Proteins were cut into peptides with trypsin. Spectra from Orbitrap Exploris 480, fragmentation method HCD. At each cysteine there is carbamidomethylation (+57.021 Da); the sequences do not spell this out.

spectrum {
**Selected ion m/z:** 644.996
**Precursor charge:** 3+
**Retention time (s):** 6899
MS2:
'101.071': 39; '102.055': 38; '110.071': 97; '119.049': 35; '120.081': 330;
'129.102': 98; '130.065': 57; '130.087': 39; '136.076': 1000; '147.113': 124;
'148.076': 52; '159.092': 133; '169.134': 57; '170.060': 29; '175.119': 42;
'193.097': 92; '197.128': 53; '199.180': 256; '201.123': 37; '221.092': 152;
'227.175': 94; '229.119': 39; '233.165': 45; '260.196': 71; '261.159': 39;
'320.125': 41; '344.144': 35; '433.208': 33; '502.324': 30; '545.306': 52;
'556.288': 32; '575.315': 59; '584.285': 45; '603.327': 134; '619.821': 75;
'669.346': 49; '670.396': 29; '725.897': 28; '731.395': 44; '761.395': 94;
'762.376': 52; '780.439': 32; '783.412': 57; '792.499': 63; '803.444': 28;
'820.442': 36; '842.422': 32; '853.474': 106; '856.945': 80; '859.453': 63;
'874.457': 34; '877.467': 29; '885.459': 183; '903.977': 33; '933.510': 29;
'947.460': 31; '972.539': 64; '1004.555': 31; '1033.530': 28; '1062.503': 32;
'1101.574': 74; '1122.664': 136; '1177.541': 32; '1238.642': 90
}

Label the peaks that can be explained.
- y1+ +K, 147.113
- y2+ +L, 260.196
- y4+ +EL, 502.324
- y6+ +ND, 731.395
- y7+ +Q, 859.453
- y8+ +I, 972.539
- y9+ +E, 1101.574
- y10+ +H, 1238.642
- y10++, 619.821
- y12++ +LV, 725.897
- y13++ +D, 783.412
- y14++ +F, 856.945
- y15++ +G, 885.459
- b2+ +YG, 221.092
- y1-H2O+, 129.102
- y1-NH3+, 130.087
- y7-NH3+, 842.422
- a2+, 193.097
- internal LL-CO, 199.180
- internal LL, 227.175
- internal GFD, 320.125
- internal GFDL, 433.208
- imm. Q, 101.071
- imm. E, 102.055
- imm. H, 110.071
- imm. F, 120.081
- imm. Y, 136.076

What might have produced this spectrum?
- YGFDLVHEIQNDELLK (secure)
Probable second peptide in the scan: LDDWWTDIAR (2+), giving y1+ 175.119, b2+ 229.119, b3+ 344.144, y5+ 575.315, y6+ 761.395, y8+ 1062.503